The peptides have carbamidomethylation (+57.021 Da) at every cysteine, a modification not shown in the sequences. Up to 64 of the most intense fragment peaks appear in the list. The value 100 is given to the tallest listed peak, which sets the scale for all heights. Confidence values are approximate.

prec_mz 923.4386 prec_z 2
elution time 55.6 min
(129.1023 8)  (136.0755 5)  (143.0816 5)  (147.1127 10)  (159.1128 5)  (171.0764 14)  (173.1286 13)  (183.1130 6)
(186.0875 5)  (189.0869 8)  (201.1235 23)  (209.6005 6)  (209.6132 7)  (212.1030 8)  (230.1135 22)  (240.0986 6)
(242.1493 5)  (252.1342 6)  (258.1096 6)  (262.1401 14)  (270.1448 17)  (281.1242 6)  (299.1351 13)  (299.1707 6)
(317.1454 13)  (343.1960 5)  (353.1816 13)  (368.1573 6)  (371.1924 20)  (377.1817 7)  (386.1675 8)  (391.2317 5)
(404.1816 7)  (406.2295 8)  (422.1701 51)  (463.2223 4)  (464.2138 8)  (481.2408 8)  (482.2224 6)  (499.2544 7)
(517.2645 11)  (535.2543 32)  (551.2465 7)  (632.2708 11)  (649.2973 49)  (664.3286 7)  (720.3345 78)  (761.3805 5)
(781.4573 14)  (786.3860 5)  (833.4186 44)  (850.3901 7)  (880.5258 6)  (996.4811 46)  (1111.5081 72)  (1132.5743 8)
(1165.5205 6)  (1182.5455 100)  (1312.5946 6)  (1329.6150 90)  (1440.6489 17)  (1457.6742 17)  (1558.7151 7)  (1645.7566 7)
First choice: LSSTQFADYLANLCDK
Probability correct: 0.99
PTMs: only the fixed ones; Formula: C80H124N20O28S; Calculated mass: 1844.8615 Da; Explained intensity: 84%; Cleavages seen: 14 of 15; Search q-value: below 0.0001; Protein match: Enolase (eno, Q0KCE2); Neutral mass: 1844.863 Da
Fragment matches: y(1)-H2O at 129.1023 | imm. Y at 136.0755 | y(1) at 147.1127 | int(ST-H2O) at 171.0764 | a(2) at 173.1286 | b(2)-H2O at 183.1130 | int(AN) at 186.0875 | int(ST) at 189.0869 | b(2) at 201.1235 | int(TQ-H2O) at 212.1030 | int(TQ) at 230.1135 | y(2) at 262.1401 | b(3)-H2O at 270.1448 | int(STQ-H2O) at 299.1351 | int(LAN) at 299.1707 | int(STQ) at 317.1454 | b(4)-H2O at 371.1924 | int(TQF) at 377.1817 | y(3) at 422.1701 | int(ADYL) at 463.2223 | int(STQF) at 464.2138 | b(5)-H2O at 499.2544 | b(5) at 517.2645 | y(4) at 535.2543 | y(5)-NH3 at 632.2708 | y(5) at 649.2973 | b(6) at 664.3286 | y(6) at 720.3345 | y(7) at 833.4186 | b(8) at 850.3901 | y(8) at 996.4811 | y(9) at 1111.5081 | y(10)-NH3 at 1165.5205 | y(10) at 1182.5455 | y(11)-NH3 at 1312.5946 | y(11) at 1329.6150 | y(12)-NH3 at 1440.6489 | y(12) at 1457.6742 | y(13) at 1558.7151 | y(14) at 1645.7566

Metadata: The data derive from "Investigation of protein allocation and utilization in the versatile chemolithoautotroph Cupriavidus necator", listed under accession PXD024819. Sampled organism(s): Cupriavidus necator H16. The sample: strain: H16 (DSM 428); genome: GCA_000009285.2; material: whole cells; setting: chemostat steady state; medium: minimal medium, ammonium limitation (fructose carbon source); dilution rate: 0.20 per hour. Proteolytic enzyme: trypsin. Instrument: Q Exactive HF; fragmentation: HCD.